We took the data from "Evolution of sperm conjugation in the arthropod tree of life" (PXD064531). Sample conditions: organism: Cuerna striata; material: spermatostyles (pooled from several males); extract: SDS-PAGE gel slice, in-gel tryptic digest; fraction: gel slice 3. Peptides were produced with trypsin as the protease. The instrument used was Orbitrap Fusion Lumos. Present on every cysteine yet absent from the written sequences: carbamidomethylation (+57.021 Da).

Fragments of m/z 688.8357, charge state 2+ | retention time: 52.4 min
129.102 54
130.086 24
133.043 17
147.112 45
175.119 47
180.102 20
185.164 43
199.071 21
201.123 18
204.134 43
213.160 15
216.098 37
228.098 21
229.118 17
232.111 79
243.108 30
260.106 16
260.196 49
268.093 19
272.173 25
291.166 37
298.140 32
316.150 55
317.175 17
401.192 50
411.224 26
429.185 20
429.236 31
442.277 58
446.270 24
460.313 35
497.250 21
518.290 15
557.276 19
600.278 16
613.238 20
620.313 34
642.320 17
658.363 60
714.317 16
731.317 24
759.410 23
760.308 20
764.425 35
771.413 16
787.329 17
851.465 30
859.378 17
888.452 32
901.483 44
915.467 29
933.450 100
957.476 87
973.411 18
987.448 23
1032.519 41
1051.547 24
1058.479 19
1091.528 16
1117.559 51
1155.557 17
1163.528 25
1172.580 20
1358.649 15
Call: CVSEHFVNLSGK (confidence 99%)
PTMs: only the fixed ones | Theoretical neutral mass: 1375.6554 Da | Precursor mass error: +1.0 ppm | Explained intensity: 31% | Bond coverage: 9 of 11 | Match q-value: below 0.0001 | Stretches of unproven order: C1-V2, S3-E4
Peak identities:
232.111: a2+
316.150: int(VSE)
129.102: y1-H2O+
1117.559: y10+
147.112: y1+
901.483: y8+
204.134: y2+
291.166: y3+
764.425: y7+
298.140: int(VSE-H2O)
130.086: y1-NH3+
613.238: b5+
760.308: b6+
973.411: b8+
133.043: a1+
859.378: b7+
260.106: b2+
518.290: y5+